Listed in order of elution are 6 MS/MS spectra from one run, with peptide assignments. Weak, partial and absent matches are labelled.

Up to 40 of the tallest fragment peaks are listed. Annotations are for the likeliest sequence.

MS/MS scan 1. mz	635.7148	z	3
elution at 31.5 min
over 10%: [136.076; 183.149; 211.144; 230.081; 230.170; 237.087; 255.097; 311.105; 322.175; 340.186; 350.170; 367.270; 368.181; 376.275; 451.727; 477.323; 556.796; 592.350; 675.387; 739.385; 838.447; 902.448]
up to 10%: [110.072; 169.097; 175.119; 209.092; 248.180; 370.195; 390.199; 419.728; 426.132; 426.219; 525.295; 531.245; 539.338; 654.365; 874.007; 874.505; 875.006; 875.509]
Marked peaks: nothing assigned
Candidate peptides: none found

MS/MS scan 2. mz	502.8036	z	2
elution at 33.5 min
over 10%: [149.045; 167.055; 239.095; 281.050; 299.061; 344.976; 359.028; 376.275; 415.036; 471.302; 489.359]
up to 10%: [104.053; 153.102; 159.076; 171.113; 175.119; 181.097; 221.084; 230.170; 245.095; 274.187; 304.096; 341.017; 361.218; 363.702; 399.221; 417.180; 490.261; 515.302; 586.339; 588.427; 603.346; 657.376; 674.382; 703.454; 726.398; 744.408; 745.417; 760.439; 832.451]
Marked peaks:
M immonium 104.053
b2-H2O 153.102
b2 171.113
intact tag 230.170
y1 376.275
b4 417.180
y2 489.359
y3 588.427
y4 703.454
Candidate peptides:
#1 LGMDVIK(tmt), probability 90%
Elemental formula: C42[13C]4H82N9[15N]O12S
Calculated mass: 1003.5939 Da
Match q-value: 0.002
Order not shown by the fragments: L1-G2

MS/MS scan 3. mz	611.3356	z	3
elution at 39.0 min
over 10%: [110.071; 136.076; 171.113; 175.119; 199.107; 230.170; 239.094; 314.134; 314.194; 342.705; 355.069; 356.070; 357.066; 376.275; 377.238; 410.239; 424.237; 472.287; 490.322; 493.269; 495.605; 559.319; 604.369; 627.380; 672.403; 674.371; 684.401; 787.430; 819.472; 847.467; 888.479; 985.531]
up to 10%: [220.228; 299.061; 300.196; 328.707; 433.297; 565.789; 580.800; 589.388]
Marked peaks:
H immonium 110.071
Y immonium 136.076
internal-PT-CO 171.113
y1 175.119
internal-PT 199.107
intact tag 230.170
internal-PTD 314.134
b3++ 314.194
b4++ 342.705
b1 377.238
b5++ 424.237
y4 472.287
b2 490.322
y9++ 493.269
y5 559.319
b8++ 580.800
b3 627.380
y6 672.403
b4 684.401
y7 787.430
a5 819.472
b5 847.467
y8 888.479
y9 985.531
Candidate peptides:
#1 (tmt)-FIHGYPTDISPLSR, probability 99%
Elemental formula: C82[13C]4H131N20[15N]O23
Calculated mass: 1830.9831 Da
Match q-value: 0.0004
Specificity: one end was not made by the enzyme
Order not shown by the fragments: P11-S13

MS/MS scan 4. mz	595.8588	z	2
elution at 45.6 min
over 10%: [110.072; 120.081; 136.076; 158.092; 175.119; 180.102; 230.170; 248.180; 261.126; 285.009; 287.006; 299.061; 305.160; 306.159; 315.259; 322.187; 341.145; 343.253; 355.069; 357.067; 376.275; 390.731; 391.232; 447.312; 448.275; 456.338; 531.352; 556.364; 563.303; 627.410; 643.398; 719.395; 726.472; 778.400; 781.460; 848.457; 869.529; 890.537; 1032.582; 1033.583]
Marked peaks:
F immonium 120.081
y1-NH3 158.092
y1 175.119
intact tag 230.170
y2-NH3 305.160
a1 315.259
y2 322.187
b1 343.253
b2 456.338
y7 848.457
b6 869.529
Candidate peptides:
#1 (tmt)-ILGNLEFR, probability 99%
Elemental formula: C52[13C]4H92N13[15N]O14
Calculated mass: 1189.7022 Da
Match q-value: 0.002
Specificity: one end was not made by the enzyme
Order not shown by the fragments: G3-E6

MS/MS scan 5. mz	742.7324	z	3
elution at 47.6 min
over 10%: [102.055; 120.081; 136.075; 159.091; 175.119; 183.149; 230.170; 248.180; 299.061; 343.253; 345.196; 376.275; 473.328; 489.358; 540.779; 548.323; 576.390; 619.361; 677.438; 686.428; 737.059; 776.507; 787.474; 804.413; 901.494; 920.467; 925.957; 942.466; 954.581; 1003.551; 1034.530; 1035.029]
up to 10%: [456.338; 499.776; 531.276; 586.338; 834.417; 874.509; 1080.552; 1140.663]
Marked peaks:
E immonium 102.055
Y immonium 136.075
intact tag 230.170
b1 343.253
y1 376.275
y9++ 540.779
y3 548.323
b3 586.338
y4 619.361
p-NH3+++ 737.059
b6 920.467
y16++ 942.466
y9 1080.552
Candidate peptides:
#1 (tmt)-LNENGYILPGLGDAGDK(tmt) with a sodium ion in place of a proton (+21.982 Da) (unlocalised), probability 40%

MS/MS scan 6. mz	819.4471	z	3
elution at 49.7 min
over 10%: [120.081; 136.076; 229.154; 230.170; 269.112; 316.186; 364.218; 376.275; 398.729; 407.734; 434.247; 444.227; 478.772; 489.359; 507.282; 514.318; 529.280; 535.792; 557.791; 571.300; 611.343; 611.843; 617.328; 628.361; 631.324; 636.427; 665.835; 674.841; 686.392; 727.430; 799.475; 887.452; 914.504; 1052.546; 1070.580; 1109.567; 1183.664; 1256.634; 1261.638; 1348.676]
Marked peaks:
Y immonium 136.076
intact tag 230.170
y1 376.275
y2 489.359
b7 887.452
b11 1256.634
Candidate peptides:
#1 (tmt)-AGQANDTGIAQTLGYM(ox)GALK(tmt) via the M+2 peak, probability 50%

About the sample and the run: The sample material stems from Oceanidesulfovibrio marinus. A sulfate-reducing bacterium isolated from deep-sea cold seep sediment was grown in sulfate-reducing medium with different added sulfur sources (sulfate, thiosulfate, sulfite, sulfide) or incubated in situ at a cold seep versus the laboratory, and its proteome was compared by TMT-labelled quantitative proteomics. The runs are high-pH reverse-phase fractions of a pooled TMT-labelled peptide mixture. Sample details: run type: fraction series; strain: CS1; material: cells. Cleaved with trypsin. Peptides were fragmented with HCD and the spectra were recorded on Q Exactive Plus.